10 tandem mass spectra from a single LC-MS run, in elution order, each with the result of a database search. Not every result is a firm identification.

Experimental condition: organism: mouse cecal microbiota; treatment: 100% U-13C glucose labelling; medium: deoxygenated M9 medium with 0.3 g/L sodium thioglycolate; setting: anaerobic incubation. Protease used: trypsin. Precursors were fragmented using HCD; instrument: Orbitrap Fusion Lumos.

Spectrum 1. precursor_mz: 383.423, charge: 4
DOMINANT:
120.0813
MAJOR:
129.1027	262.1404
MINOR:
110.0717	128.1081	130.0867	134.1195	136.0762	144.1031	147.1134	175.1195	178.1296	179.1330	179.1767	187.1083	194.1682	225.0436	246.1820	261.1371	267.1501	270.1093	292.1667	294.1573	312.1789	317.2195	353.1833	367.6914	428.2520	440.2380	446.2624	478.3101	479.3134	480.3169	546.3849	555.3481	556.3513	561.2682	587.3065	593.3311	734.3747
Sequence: GSHEN(+0.98)GDVFFQHR
Conf.: 0.80
Competing matches: none found
Matched peaks: 110.0717 (H immonium) | 120.0813 (F immonium) | 175.1195 (y(1)) | 294.1573 (y(4)++) | 312.1789 (y(2)) | 367.6914 (y(5)++) | 440.2380 (y(3)) | 587.3065 (y(4)) | 734.3747 (y(5))

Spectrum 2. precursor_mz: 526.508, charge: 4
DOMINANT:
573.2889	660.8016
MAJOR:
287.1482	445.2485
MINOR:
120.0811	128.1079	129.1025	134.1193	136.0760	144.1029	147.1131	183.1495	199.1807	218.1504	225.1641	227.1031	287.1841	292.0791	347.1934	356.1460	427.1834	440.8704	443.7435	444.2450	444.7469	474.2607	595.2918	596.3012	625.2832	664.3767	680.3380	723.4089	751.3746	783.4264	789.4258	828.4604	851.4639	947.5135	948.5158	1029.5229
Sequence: MC(+57.02)TVAQGVHHGAAPIPEEAK
Conf.: 0.90
Competing matches: none found
Calculated monoisotopic mass: 2102.0037 Da
Order taken from the database: M1-C2, T3-A12, P14-I15, P16-E17
Matched peaks: 129.1025 (y(1)-H2O) | 147.1131 (y(1)) | 218.1504 (y(2)) | 227.1031 (int PE) | 287.1482 (y(5)++) | 292.0791 (b(2)) | 347.1934 (y(3)) | 356.1460 (int PEE) | 427.1834 (int PEEA) | 440.8704 (b(13)+++) | 573.2889 (y(5)) | 625.2832 (b(12)++) | 660.8016 (b(13)++) | 783.4264 (y(7))

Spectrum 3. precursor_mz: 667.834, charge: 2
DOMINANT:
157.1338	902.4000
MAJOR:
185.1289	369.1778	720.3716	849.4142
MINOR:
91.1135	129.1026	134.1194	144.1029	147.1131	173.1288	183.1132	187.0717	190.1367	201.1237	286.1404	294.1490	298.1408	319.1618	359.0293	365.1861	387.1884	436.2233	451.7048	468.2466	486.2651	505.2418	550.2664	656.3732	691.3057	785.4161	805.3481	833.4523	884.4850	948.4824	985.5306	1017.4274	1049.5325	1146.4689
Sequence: none found

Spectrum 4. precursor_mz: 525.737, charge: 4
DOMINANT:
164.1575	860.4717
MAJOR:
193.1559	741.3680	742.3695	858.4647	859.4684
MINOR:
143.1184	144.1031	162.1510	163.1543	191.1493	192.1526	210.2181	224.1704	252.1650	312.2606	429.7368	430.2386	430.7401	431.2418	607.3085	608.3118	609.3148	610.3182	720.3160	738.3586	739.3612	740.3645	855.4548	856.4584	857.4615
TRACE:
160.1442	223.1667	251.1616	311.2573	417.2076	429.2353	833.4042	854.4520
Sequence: LGIC(+57.02)GEHGGDPTSVEFC(+57.02)HK
Conf.: 0.35
Competing matches: none found
Matched peaks: 143.1184 (a(2)) | 720.3160 (y(5))

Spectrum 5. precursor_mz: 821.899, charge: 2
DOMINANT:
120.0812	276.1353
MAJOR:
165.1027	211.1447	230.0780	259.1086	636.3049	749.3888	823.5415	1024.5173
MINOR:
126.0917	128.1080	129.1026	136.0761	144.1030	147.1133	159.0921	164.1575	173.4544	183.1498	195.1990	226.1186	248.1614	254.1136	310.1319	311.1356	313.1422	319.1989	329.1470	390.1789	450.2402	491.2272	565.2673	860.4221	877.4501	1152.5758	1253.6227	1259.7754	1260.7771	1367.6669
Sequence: FQNTQFQLADMATK
Conf.: 0.99
Competing matches: none found
Calculated monoisotopic mass: 1641.7821 Da
Order taken from the database: F1-Q2
Matched peaks: 120.0812 (F immonium) | 129.1026 (y(1)-H2O) | 147.1133 (y(1)) | 248.1614 (y(2)) | 259.1086 (b(2)-NH3) | 276.1353 (b(2)) | 319.1989 (y(3)) | 390.1789 (b(3)) | 450.2402 (y(4)) | 491.2272 (b(4)) | 565.2673 (y(5)) | 636.3049 (y(6)) | 749.3888 (y(7)) | 860.4221 (y(8)-NH3) | 877.4501 (y(8)) | 1024.5173 (y(9)) | 1152.5758 (y(10)) | 1253.6227 (y(11)) | 1367.6669 (y(12))

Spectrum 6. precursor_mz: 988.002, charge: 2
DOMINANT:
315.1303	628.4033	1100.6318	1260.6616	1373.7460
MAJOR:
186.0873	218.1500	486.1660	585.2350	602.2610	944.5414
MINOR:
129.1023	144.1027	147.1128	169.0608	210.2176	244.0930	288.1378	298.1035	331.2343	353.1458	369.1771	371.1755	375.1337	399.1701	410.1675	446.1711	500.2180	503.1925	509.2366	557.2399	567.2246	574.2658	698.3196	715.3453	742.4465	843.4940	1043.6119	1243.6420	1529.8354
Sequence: no confident match

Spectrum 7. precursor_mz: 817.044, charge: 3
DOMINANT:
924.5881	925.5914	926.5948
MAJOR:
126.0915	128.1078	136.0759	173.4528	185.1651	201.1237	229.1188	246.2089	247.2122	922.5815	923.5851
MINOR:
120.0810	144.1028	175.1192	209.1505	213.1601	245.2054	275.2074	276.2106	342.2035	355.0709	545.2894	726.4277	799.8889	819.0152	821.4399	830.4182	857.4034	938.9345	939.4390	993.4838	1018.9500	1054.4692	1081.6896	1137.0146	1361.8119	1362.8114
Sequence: DLIAC(+57.02)YDGN(+0.98)GSNFGTHPQNVLR
Conf.: 0.65
Competing matches: DLIAC(+57.02)YDGNGSN(+0.98)FGTHPQNVLR - 0.15
The site of the modification is ambiguous.
Matched peaks under the best match: 120.0810 (F immonium) | 136.0759 (Y immonium) | 175.1192 (y(1)) | 201.1237 (a(2)) | 229.1188 (b(2)) | 342.2035 (b(3)) | 726.4277 (y(6)) | 799.8889 (y(15)++) | 857.4034 (y(16)++) | 938.9345 (y(17)++) | 939.4390 (y(17)++ isotope) | 1018.9500 (y(18)++) | 1054.4692 (y(19)++)

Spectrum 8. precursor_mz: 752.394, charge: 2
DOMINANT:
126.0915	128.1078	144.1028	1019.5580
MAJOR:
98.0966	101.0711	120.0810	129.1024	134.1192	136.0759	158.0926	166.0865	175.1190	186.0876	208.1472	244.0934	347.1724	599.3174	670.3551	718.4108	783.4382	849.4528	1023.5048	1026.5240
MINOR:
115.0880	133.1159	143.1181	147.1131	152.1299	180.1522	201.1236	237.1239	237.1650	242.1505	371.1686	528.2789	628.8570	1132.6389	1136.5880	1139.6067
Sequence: KAADAAAAIGEGLQAF
Conf.: 0.99
Competing matches: none found
Calculated monoisotopic mass: 1502.7729 Da
Order taken from the database: K1-A6, G10-G12
Matched peaks: 101.0711 (Q immonium) | 120.0810 (F immonium) | 166.0865 (y(1)) | 237.1239 (y(2)) | 242.1505 (int AIG) | 244.0934 (int GEG) | 347.1724 (y(3)-H2O) | 528.2789 (b(6)) | 599.3174 (b(7)) | 670.3551 (b(8)) | 783.4382 (b(9)) | 1026.5240 (b(12)) | 1139.6067 (b(13))

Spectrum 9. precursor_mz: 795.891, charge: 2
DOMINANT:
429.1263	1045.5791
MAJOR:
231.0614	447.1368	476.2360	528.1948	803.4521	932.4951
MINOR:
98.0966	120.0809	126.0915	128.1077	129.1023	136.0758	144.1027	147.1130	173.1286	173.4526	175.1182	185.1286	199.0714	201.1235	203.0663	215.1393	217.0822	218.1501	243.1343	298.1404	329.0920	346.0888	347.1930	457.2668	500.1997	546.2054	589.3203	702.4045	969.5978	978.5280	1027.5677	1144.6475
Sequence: no peptide assigned

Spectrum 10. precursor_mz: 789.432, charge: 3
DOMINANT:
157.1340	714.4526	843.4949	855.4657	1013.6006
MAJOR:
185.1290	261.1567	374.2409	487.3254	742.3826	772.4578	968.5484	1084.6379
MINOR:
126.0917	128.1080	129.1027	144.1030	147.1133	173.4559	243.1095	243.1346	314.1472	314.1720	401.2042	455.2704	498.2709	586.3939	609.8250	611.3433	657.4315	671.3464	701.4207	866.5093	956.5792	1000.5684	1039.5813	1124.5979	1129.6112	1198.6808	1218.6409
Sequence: ALESPLFHIAAN(+0.98)AGLEGSVIINK picked at isotope +1
Conf.: 0.90
Competing matches: none found
Calculated monoisotopic mass: 2364.2689 Da
Order taken from the database: A1-L2, P5-L6, F7-S18
Matched peaks: 129.1027 (y(1)-H2O) | 147.1133 (y(1)) | 157.1340 (a(2)) | 185.1290 (b(2)) | 261.1567 (y(2)) | 314.1720 (b(3)) | 374.2409 (y(3)) | 401.2042 (b(4)) | 487.3254 (y(4)) | 586.3939 (y(5)) | 611.3433 (b(6))